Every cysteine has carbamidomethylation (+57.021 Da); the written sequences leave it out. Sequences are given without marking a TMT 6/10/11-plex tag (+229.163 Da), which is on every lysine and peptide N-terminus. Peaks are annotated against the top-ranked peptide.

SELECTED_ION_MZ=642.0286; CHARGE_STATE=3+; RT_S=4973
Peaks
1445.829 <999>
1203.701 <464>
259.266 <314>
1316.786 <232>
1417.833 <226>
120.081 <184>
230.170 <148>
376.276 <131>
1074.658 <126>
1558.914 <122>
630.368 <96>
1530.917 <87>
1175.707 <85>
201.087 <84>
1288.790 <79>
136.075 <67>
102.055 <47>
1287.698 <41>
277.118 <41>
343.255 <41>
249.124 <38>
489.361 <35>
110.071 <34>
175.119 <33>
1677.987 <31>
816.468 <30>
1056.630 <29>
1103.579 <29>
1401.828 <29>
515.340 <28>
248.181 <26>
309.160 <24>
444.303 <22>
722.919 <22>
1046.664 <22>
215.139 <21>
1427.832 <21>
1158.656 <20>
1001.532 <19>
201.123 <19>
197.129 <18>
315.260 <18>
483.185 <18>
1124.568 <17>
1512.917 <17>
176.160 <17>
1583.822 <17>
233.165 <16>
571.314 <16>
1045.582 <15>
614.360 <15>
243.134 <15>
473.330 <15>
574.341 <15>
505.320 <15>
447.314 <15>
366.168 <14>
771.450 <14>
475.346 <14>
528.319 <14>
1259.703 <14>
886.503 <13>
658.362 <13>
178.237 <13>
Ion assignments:
  366.168 y(3) +FEA
  343.255 b(1) +L
  444.303 b(2) +T
  515.340 b(3) +A
  630.368 b(4) +D
  1074.658 b(6) +SK
  1203.701 b(7) +E
  1316.786 b(8) +I
  1445.829 b(9) +E
  1558.914 b(10) +I
  201.087 y(2)-H2O
  771.450 b(10)-NH3^2
  315.260 a(1)
  1046.664 a(6)
  1175.707 a(7)
  1288.790 a(8)
  1417.833 a(9)
  1530.917 a(10)
  215.139 internal EI-CO
  243.134 internal EI
  249.124 internal FE-CO
  277.118 internal FE
  574.341 internal SKE
  102.055 Imm-E
  120.081 Imm-F
  230.170 whole tag
Putative peptide: LTADSKEIEIFEA
How sure: 0.99
Modified residues: only the fixed ones; Chemical formula: C81[13C]8H144N16[15N]2O28; Calculated mass: 1923.0607 Da; Intensity explained: 72%; Bond coverage: 9 of 12; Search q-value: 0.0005; Protein: Large ribosomal subunit protein uL23 (rplW, P42924); Taxon: Bacillus subtilis; Precursor neutral mass: 1923.064 Da

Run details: Source organism: Bacillus subtilis PY79. Enzyme used for proteolysis: trypsin. Instrument | Orbitrap Fusion.